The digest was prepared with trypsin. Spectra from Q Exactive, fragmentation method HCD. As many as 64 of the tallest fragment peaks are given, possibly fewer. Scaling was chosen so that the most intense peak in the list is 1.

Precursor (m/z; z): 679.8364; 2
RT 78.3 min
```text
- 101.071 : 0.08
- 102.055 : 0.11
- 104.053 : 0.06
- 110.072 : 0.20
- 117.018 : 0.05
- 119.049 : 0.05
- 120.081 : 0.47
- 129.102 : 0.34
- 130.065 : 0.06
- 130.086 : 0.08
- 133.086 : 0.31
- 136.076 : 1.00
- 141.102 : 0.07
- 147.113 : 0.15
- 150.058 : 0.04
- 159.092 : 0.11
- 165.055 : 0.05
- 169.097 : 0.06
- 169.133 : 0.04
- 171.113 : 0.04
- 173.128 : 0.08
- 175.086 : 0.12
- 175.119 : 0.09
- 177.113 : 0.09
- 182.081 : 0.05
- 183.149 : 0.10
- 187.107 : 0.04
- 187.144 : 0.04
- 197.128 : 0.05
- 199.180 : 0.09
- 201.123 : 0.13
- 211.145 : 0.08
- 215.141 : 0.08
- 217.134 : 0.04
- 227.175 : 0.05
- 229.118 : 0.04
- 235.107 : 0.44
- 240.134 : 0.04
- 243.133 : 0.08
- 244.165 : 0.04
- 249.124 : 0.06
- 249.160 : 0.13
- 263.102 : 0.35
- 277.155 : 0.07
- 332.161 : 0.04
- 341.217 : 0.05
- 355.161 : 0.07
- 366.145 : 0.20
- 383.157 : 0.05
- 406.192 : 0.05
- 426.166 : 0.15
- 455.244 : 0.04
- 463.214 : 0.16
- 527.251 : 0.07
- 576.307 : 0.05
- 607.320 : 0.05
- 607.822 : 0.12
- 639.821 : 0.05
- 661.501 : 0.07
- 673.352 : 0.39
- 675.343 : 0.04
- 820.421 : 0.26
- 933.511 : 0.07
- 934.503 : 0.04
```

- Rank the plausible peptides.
  1. DFYIFPLGSGDK (0.99)

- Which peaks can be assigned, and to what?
  120.081: immonium F, 129.102: y(1)-H2O, 130.086: y(1)-NH3, 136.076: immonium Y, 147.113: y(1), 171.113: internal LG, 183.149: internal PL-CO, 211.145: internal PL, 235.107: a(2), 249.160: internal YI-CO, 263.102: b(2), 277.155: internal YI, 406.192: y(4), 426.166: b(3), 463.214: y(5), 673.352: y(7), 820.421: y(8), 933.511: y(9)

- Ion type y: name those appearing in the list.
  y1, y4, y5, y7, y8 and y9.